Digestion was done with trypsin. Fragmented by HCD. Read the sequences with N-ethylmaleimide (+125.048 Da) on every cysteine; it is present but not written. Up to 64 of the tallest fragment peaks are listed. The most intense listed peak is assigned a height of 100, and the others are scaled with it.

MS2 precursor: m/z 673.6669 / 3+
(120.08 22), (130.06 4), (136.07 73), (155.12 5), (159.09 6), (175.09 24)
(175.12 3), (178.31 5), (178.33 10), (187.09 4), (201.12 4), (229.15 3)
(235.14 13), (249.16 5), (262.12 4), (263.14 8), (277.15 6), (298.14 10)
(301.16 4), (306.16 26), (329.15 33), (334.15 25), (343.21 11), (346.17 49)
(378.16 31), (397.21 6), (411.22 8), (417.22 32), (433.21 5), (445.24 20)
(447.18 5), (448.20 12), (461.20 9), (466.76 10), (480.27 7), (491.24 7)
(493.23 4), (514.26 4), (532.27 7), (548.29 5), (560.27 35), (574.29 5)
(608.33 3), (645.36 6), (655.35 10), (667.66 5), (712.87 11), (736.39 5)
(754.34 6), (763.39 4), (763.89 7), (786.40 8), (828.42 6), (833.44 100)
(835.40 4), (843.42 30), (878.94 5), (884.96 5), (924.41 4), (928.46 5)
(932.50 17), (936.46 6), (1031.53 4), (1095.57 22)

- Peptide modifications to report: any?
  No modification to report.

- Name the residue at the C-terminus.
  R, arginine.

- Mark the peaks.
  175.12 [y1], 343.21 [y3], 480.27 [y4], 608.33 [y5], 736.39 [y6], 833.44 [y7], 417.22 [y7++], 932.50 [y8], 466.76 [y8++], 1095.57 [y9], 548.29 [y9++], 655.35 [y11++], 712.87 [y12++], 786.40 [y13++], 843.42 [y14++], 936.46 [y15++], 334.15 [b2], 448.20 [b3], 924.41 [b7], 306.16 [a2], 667.66 [parent-H2O+++], 235.14 [internal-YV-CO], 249.16 [internal-LY-CO], 262.12 [internal-NF], 263.14 [internal-YV], 277.15 [internal-LY], 493.23 [internal-DTLY], 120.08 [immonium F], 136.07 [immonium Y], 159.09 [immonium W]

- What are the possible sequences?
  FWNFDTLYVPQQHPAR [99%]

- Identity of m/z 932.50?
  m/z 932.50 = y8; the last 8 residues (VPQQHPAR), charge 1+.

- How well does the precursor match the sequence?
  Error -0.5 ppm vs. calculated m/z 673.6672.